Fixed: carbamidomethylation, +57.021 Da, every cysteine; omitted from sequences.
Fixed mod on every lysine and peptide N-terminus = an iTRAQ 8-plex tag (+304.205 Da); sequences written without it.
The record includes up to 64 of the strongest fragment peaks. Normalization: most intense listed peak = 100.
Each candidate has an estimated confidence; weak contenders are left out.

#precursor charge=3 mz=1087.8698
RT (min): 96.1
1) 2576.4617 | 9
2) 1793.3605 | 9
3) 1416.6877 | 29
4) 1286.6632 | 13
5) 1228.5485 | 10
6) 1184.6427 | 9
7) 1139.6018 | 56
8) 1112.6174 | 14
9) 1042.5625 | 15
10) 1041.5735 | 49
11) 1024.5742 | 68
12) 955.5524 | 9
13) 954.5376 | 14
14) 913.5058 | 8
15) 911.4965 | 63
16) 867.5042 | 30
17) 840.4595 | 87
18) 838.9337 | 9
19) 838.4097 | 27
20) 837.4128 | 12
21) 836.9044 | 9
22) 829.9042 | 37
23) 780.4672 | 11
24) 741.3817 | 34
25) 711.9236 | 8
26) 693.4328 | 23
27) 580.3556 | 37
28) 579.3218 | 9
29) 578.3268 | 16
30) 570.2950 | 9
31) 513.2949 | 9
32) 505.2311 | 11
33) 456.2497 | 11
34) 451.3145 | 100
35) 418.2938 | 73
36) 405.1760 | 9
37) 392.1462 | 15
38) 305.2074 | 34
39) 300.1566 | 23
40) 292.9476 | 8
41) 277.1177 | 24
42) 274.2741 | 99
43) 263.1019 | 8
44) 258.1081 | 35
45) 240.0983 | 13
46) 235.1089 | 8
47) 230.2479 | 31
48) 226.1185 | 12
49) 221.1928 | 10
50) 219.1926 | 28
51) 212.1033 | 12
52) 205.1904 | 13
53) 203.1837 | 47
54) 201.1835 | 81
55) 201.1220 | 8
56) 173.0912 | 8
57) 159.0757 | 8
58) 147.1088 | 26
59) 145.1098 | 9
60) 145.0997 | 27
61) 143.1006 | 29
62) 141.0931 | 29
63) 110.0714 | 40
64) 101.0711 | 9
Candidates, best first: {"LCYVALDFEQEM[Oxidation]ATAASSSSLEKS": "confident, 99%"}
Calculated monoisotopic mass: 3260.6042 Da
Mass error: -5.1 ppm
Share of listed intensity explained: 35%
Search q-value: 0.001
Measured neutral mass: 3260.588 Da
Termini: one end was not made by the enzyme
Residues the ladder does not order: E9-S17, L21-S24
Annotation: 101.0711 imm(Q); 300.1566 int(ALD); 392.1462 int(DFE); 405.1760 int(FEQ); 418.2938 b1; 578.3268 b2; 741.3817 b3; 780.4672 y4; 840.4595 b4; 867.5042 y5; 911.4965 b5; 954.5376 y6; 1024.5742 b6; 1041.5735 y7; 1139.6018 b7; 1286.6632 b8

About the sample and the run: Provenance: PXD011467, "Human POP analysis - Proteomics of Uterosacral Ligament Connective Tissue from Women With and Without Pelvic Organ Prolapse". The sample was prepared from Homo sapiens. Sample details: material: uterosacral ligament connective tissue. Digested with trypsin. Instrument used: Q Exactive.